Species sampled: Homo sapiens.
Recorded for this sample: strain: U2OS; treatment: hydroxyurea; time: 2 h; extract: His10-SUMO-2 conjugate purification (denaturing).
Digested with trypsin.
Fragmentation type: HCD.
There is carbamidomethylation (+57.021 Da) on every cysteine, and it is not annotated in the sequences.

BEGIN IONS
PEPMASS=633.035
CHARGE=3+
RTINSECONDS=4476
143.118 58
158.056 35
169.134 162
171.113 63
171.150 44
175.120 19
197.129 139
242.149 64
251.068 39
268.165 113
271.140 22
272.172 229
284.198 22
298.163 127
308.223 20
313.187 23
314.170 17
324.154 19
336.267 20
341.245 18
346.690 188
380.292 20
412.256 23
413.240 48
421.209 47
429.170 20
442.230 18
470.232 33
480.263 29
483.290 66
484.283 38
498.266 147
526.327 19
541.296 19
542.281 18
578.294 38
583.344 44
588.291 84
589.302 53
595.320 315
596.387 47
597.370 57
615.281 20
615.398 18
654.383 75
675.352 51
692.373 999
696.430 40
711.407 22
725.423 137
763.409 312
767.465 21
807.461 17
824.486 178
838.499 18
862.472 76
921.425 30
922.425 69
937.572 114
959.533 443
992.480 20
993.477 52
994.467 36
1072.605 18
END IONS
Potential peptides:
* AVLQALEVLPVAPPPEPR with an M+1 precursor, highly likely
Calculated mass: 1895.0880 Da
Share of listed intensity explained: 80%
Bond coverage: 14 of 17
Protein match: ATPase family AAA domain-containing protein 2 (ATAD2, Q6PL18)
Location: 951-968
Precursor neutral mass: 1896.083 Da (M+1 peak)
Assigned peaks: a2 = 143.118, internal PV-CO = 169.134, b2 = 171.113, y1 = 175.120, internal PV = 197.129, internal LQ = 242.149, internal PVA = 268.165, y2 = 272.172, b3 = 284.198, y5++ = 298.163, internal LQA = 313.187, internal ALE = 314.170, internal PPE = 324.154, y6++ = 346.690, b4 = 412.256, internal ALEV = 413.240, internal PPPE = 421.209, internal QALE = 442.230, y9++ = 480.263, b5 = 483.290, y4 = 498.266, y5-NH3 = 578.294, y5 = 595.320, y6-NH3 = 675.352, y6 = 692.373, b7 = 725.423, y7 = 763.409, b8-NH3 = 807.461, b8 = 824.486, y8 = 862.472, b9 = 937.572, y9 = 959.533, y10 = 1072.605